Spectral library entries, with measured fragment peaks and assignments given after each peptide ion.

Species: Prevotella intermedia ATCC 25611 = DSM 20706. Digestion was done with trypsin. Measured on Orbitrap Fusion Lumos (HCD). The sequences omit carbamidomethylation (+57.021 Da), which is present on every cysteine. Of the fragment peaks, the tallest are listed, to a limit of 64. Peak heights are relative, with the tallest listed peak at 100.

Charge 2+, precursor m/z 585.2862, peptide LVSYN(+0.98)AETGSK
84.080 (6) immonium K-17
86.096 (25) immonium L/I
102.055 (6) immonium E
110.071 (9)
120.080 (20)
129.102 (32) y_1-18
130.086 (13) y_1-17
136.075 (6) immonium Y
145.097 (26)
147.112 (13) y_1
173.128 (5)
175.107 (6)
175.118 (9)
178.246 (16)
185.092 (6)
185.164 (90) a_2
200.139 (4)
203.102 (8) int ET-28
213.160 (35) b_2
221.127 (5)
223.108 (10)
227.102 (7)
231.097 (7) int ET
233.165 (5)
234.145 (5) y_2
256.129 (10)
282.181 (5) b_3-18
288.203 (5)
291.165 (5) y_3
300.192 (6) b_3
304.675 (4)
326.172 (8)
354.866 (4)
378.704 (6)
380.123 (4)
390.715 (14)
391.217 (16)
392.214 (17) y_4
444.224 (6)
466.276 (7)
476.281 (6)
479.211 (6) y_9^2+
500.272 (4)
521.263 (8)
549.206 (6)
561.299 (6)
592.296 (17) y_6
666.395 (6)
680.325 (9)
705.352 (13)
707.320 (48) y_7
743.397 (5)
756.396 (6)
793.414 (5)
819.394 (20)
823.380 (5)
870.383 (22) y_8
884.390 (6)
887.439 (8)
957.414 (100) y_9
957.518 (7)
966.462 (12)
968.464 (8)
1056.477 (5) y_10
Confidence: 99%

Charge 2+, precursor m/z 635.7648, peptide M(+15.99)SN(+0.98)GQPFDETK
101.071 (3) immonium Q
110.071 (5)
120.080 (3) immonium F
125.071 (3)
129.102 (13) y_1-18
130.086 (4) y_1-17
136.075 (4)
143.081 (4)
147.112 (12) y_1
171.076 (6) b_2-64
175.119 (6)
178.240 (7)
178.248 (5)
189.069 (3)
207.079 (17) a_2
235.074 (19) b_2
242.078 (3)
244.129 (3)
248.160 (17) y_2
259.103 (3)
270.072 (3)
277.919 (3)
278.178 (3)
290.524 (3)
298.067 (8)
315.093 (4)
343.123 (3) b_4-64
359.193 (5) y_3-18
360.154 (7) int PFD
368.679 (7) y_6^2+
377.200 (13) y_3
380.119 (3)
406.138 (3)
407.121 (3) b_4
413.064 (3)
424.149 (4)
429.589 (3)
453.173 (4)
460.734 (3)
471.184 (5) b_5-64
489.197 (12) int PFDE
492.229 (16) y_4
517.170 (6) b_5-18
535.182 (5) b_5
552.391 (3)
590.244 (8) int PFDET
594.762 (5)
603.766 (5) precursor-64^2+
626.310 (3)
626.761 (5) precursor-18^2+
639.296 (7) y_5
718.340 (5) y_6-18
736.350 (100) y_6
787.354 (4)
847.383 (10) y_7-17
849.476 (3)
864.413 (3) y_7
915.415 (5)
921.430 (14) y_8
1019.439 (4) y_9-17
1036.455 (27) y_9
1106.468 (3) y_10-17
1123.488 (18) y_10
1133.470 (8)
Confidence: 99%

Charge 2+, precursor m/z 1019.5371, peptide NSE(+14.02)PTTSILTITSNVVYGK
116.070 (92)
129.102 (6) y_1-18
147.112 (7) y_1
171.112 (9) int PT-28
174.087 (12) a_2
178.245 (9)
181.097 (6) int PT-18
186.123 (6) y_2-18
199.107 (15) int PT
202.082 (26) b_2
204.134 (33) y_2
264.134 (15)
268.092 (8)
282.144 (33) int PTT-18
300.155 (11) int PTT
309.119 (9)
310.103 (6)
327.129 (42) b_3-18
328.113 (15) b_3-17
345.140 (64) b_3
351.166 (8)
367.197 (72) y_3
369.176 (33)
387.187 (18) int PTTS
397.243 (7)
402.198 (14) int TSNV
415.255 (7) int TSIL
464.250 (14)
466.265 (43) y_4
472.276 (12)
482.260 (25) y_9-17^2+
498.292 (6)
500.271 (18) int PTTSI
515.282 (7)
565.334 (12) y_5
595.344 (8)
598.319 (10)
613.354 (14) int PTTSIL
616.330 (10)
678.380 (7)
679.377 (21) y_6
696.392 (22)
713.308 (7) b_7-18
714.403 (8)
715.401 (8)
729.413 (9)
766.408 (32) y_7
808.383 (6)
809.475 (16)
826.393 (6) b_8-18
828.481 (6)
847.468 (8) y_16^2+
867.455 (79) y_8
929.529 (6)
980.539 (41) y_9
1081.587 (92) y_10
1194.670 (100) y_11
1228.676 (12)
1307.754 (27) y_12
1394.784 (33) y_13
1495.831 (23) y_14
1596.878 (12) y_15
1675.914 (7) y_16-18
1693.933 (64) y_16
Confidence: 90%

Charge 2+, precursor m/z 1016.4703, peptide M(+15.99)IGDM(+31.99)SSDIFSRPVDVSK
129.102 (19) y_1-18
147.112 (22) y_1
169.133 (22)
174.206 (8)
178.240 (42)
178.250 (13)
185.164 (9)
216.134 (9) y_2-18
233.131 (66) a_2
234.145 (57) y_2
244.140 (22) int SR
249.126 (48)
261.126 (17) b_2
272.162 (9)
277.058 (7)
277.121 (11)
288.118 (12)
312.156 (8) int PVD
320.090 (10)
333.213 (43) y_3
336.086 (15) int GDM(+31.99)
448.240 (24) y_4
449.168 (21) int IGDM(+31.99)
570.335 (11)
644.360 (26) y_6
656.335 (11)
702.357 (17)
740.440 (22)
792.384 (17)
800.460 (15) y_7
841.487 (14)
847.419 (10)
858.401 (10)
874.399 (10)
885.298 (14) b_8
886.411 (12) y_16^2+
886.913 (22) y_16^2+ 13C
887.494 (43) y_8
934.374 (12)
942.953 (22) y_17^2+
969.545 (12)
975.963 (20)
984.470 (100) precursor-64^2+
1007.479 (29)
1034.562 (59) y_9
1098.593 (20)
1147.644 (46) y_10
1198.570 (10)
1206.517 (12)
1214.621 (12)
1262.666 (26) y_11
1310.666 (55)
1349.703 (39) y_12
1353.598 (18)
1424.705 (17)
1436.734 (46) y_13
1439.598 (19)
1564.728 (10)
1599.775 (18) y_14
1635.726 (31) b_15-64
1692.819 (12)
1699.727 (26) b_15
1771.798 (32) y_16
1773.797 (15)
Confidence: 90%

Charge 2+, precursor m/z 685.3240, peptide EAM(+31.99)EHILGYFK
110.071 (31) immonium H
115.086 (15)
120.080 (44) immonium F
129.102 (41) y_1-18
130.065 (14)
130.086 (21) y_1-17
136.075 (44) immonium Y
141.065 (12)
147.112 (57) y_1
173.092 (16) a_2
175.086 (16)
175.118 (30)
178.239 (14)
178.246 (15)
203.102 (12)
204.080 (53)
209.139 (34)
212.103 (38)
215.048 (35)
231.097 (21)
232.075 (86)
237.134 (33)
283.144 (16)
294.181 (42) y_2
303.112 (24)
333.211 (12)
338.182 (13)
346.107 (15) b_3-18
359.204 (27)
485.251 (22)
499.298 (43)
514.264 (34) y_4
585.287 (16) y_9^2+
612.207 (26) b_5-18
620.804 (13) y_10^2+
627.349 (33) y_5
630.218 (35) b_5
662.297 (11)
676.320 (56) precursor-18^2+
689.340 (71)
725.293 (24) b_6-18
740.434 (27) y_6
743.302 (24) b_6
804.367 (36)
824.415 (19)
838.370 (12) b_7-18
856.384 (16) b_7
857.384 (20)
867.429 (13)
877.489 (20) y_7
895.390 (18) b_8-18
913.409 (18) b_8
964.396 (48)
965.398 (52)
966.390 (16)
1006.533 (18) y_8
1018.533 (13)
1065.444 (60)
1076.470 (24) b_9
1129.604 (17)
1130.612 (40)
1131.613 (62)
1136.481 (86)
1137.484 (100)
Confidence: 90%